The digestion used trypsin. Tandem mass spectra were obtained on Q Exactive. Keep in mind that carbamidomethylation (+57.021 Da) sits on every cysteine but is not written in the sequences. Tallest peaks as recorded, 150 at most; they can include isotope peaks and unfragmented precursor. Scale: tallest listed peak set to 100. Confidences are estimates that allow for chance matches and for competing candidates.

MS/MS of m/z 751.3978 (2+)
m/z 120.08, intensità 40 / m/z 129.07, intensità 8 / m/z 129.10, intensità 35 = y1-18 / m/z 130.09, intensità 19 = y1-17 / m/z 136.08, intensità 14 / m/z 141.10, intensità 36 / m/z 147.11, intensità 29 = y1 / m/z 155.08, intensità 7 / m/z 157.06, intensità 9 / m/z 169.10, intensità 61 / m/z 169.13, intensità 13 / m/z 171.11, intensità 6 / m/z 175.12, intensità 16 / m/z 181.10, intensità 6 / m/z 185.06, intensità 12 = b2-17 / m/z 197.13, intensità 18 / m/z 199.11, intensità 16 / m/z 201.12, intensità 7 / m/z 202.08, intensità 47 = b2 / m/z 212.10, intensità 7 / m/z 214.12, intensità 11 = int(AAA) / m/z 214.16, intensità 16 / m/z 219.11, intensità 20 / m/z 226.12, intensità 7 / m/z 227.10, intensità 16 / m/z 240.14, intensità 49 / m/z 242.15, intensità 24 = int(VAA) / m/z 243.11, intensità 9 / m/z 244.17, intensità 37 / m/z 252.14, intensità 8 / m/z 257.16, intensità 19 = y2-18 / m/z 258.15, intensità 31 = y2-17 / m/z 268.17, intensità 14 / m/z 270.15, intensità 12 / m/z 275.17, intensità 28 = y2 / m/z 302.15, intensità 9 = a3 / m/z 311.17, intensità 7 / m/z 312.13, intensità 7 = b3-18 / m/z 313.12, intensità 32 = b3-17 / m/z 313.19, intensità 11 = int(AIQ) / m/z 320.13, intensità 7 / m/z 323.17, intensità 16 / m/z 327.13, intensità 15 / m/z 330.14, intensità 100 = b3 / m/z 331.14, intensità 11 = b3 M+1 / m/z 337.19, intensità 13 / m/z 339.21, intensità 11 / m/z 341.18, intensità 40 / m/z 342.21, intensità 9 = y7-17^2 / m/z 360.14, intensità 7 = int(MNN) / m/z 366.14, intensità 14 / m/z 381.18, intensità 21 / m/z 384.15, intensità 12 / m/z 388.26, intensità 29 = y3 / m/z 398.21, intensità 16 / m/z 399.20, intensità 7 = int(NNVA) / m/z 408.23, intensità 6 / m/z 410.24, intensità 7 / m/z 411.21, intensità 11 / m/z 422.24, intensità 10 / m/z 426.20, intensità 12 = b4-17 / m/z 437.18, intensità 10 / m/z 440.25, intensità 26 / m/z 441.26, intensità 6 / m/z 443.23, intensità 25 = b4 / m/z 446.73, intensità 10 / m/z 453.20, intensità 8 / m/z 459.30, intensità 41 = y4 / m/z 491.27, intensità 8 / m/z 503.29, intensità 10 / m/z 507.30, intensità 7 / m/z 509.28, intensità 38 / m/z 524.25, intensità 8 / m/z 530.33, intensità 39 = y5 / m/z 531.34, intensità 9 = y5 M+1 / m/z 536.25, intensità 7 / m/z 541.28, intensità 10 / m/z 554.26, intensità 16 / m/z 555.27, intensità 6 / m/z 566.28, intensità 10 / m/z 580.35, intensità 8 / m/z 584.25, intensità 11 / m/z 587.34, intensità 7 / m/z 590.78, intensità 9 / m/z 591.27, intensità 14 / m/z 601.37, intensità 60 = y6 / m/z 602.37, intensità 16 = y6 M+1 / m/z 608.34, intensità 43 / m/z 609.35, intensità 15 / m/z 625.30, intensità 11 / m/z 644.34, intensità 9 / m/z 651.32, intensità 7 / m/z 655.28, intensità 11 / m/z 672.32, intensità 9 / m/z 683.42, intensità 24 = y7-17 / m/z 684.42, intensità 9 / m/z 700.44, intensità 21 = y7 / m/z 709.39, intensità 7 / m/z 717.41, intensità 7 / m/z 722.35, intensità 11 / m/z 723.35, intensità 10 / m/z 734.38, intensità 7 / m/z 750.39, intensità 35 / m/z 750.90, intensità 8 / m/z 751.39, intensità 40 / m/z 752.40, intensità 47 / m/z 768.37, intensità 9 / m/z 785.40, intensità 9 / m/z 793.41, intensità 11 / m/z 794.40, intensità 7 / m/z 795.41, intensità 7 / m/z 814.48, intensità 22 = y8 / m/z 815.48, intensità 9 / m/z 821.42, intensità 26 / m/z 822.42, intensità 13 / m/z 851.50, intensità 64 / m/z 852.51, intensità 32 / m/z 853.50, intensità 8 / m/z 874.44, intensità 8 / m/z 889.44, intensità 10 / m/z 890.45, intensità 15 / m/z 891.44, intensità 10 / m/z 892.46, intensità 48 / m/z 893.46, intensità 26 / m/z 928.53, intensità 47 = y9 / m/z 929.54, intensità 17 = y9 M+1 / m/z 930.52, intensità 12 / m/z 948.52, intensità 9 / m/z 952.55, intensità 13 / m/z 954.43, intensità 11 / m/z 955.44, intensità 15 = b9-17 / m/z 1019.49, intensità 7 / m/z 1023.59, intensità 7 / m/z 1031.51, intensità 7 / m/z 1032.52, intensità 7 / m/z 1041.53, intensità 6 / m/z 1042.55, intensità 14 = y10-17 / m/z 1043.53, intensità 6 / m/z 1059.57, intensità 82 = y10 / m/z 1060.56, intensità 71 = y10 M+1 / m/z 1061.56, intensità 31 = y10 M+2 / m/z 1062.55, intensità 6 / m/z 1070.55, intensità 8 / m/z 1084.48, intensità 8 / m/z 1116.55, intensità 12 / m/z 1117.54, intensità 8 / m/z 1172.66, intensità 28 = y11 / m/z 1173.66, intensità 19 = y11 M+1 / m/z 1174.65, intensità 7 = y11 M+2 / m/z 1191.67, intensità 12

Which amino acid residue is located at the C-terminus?
Lysine, written K.

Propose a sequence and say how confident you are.
SNQIMNNVAAAIQK
Match probability: 0.99

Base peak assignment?
Ion: b3. m/z: 330.14. Corresponds to the first 3 residues (SNQ), charge 1+.